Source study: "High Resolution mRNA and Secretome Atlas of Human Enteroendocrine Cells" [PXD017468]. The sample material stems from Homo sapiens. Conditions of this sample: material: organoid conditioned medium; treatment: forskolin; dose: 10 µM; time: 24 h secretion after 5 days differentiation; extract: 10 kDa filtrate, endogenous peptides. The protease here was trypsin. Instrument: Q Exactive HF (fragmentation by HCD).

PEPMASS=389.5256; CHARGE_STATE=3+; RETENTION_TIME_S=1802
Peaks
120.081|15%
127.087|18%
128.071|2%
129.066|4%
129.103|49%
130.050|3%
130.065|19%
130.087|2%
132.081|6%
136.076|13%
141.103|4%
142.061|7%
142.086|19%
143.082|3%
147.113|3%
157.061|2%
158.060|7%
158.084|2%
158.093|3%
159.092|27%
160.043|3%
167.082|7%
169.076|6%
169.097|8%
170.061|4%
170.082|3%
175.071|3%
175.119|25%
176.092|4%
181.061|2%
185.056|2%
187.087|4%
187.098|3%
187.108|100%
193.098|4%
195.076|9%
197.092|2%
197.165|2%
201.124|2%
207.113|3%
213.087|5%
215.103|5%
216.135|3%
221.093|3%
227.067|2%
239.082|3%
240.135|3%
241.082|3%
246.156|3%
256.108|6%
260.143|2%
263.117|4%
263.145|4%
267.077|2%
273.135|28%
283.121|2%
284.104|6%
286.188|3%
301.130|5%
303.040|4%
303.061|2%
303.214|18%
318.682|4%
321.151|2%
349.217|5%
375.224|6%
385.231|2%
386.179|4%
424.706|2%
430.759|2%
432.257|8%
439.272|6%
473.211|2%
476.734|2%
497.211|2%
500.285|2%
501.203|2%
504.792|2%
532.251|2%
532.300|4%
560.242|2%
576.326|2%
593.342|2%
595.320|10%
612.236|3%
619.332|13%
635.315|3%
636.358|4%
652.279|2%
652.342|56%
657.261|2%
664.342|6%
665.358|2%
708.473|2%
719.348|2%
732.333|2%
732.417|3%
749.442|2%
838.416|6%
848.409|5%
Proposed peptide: DVNWGYEKR (0.99)
Mods: none
Formula: C52H75N15O16
Taxon: Homo sapiens
Order taken from the database: D1-V2
Peak assignments:
ion	m/z
a2	187.108
y5	652.342
int(NW-CO)	273.135
imm W	159.092
y1	175.119
y2	303.214
imm Y	136.076
y4	595.320
y3	432.257
y6	838.416
b2	215.103
int(NW)	301.130
int(GY-CO)	193.098
y5-NH3	635.315
y2-NH3	286.188
y1-NH3	158.093
int(GY)	221.093
b2-H2O	197.092
b4-H2O	497.211
y7++	476.734